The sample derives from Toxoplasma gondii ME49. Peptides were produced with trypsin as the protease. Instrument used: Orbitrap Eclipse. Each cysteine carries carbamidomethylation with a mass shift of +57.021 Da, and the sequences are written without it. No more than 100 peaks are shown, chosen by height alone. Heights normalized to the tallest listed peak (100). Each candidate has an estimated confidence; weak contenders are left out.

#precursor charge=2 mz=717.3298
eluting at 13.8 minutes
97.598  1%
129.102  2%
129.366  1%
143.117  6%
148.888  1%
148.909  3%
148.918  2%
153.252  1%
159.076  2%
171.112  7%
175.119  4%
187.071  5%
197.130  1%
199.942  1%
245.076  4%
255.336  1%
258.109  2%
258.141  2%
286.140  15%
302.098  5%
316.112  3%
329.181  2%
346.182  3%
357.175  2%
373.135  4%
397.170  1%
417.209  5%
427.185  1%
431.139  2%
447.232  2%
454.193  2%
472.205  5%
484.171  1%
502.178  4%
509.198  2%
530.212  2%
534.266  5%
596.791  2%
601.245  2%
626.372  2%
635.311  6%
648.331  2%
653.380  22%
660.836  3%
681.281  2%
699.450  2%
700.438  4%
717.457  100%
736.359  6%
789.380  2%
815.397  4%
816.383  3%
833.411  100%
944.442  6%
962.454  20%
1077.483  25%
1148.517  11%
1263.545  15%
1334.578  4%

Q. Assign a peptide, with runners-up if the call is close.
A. VADADEPTTSTGNR
How sure: very high, 99%

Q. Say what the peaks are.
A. 143.117 a2, 159.076 TG internal, 171.112 b2, 175.119 y1, 187.071 AD internal, 245.076 DE internal, 258.109 ADA internal, 258.141 a3, 286.140 b3, 302.098 DAD internal, 316.112 ADE internal, 329.181 a4, 346.182 y3, 357.175 b4, 373.135 ADAD internal, 417.209 y8++, 431.139 DADE internal, 447.232 y4, 454.193 b5-H2O, 472.205 b5, 534.266 y5, 601.245 b6, 635.311 y6, 736.359 y7, 815.397 y8-H2O, 816.383 y8-NH3, 833.411 y8, 944.442 y9-H2O, 962.454 y9, 1077.483 y10, 1148.517 y11, 1263.545 y12, 1334.578 y13

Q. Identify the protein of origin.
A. non-specific serine/threonine protein kinase (ROP24, S8F7P3), residues 96 to 109.

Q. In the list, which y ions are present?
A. y1, y3, y4, y5, y6, y7, y8, y9, y10, y11, y12 and y13.

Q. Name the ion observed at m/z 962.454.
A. Ion: y9. m/z: 962.454. Corresponds to the last 9 residues (EPTTSTGNR), charge 1+.